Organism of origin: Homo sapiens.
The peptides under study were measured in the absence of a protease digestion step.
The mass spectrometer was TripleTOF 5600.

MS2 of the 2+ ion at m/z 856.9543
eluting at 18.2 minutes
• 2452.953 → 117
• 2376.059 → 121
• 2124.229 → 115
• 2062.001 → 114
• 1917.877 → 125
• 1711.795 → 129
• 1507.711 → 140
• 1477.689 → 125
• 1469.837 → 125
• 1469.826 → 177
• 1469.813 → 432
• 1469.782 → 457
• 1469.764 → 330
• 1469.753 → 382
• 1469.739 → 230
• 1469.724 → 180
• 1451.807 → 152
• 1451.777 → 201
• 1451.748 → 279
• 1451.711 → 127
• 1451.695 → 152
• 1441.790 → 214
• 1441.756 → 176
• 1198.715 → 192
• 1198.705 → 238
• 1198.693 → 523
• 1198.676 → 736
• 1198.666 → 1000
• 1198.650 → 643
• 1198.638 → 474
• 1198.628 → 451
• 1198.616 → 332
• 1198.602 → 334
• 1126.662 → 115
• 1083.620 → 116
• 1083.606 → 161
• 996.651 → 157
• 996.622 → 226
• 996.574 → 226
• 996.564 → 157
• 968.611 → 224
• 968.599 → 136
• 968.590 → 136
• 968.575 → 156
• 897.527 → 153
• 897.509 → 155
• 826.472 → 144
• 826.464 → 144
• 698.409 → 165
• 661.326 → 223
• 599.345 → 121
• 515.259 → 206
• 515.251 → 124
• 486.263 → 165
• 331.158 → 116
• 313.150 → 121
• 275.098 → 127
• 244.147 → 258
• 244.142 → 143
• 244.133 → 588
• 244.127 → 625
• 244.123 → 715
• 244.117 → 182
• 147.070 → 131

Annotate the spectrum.
244.127: y2; 1198.638: b11; 1469.764: b14; 1451.748: b14-18; 996.574: b9; 1441.756: a14; 698.409: b6; 486.263: b4; 968.575: a9; 897.509: b8; 826.472: b7; 313.150: y3-18; 599.345: b5; 1083.620: b10; 331.158: y3

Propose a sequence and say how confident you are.
RLSELVQAVSDPSSPQ - confident

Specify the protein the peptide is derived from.
Tripeptidyl-peptidase 1 (TPP1, O14773), residues 60 to 75.

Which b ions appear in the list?
b4, b5, b6, b7, b8, b9, b10, b11 and b14.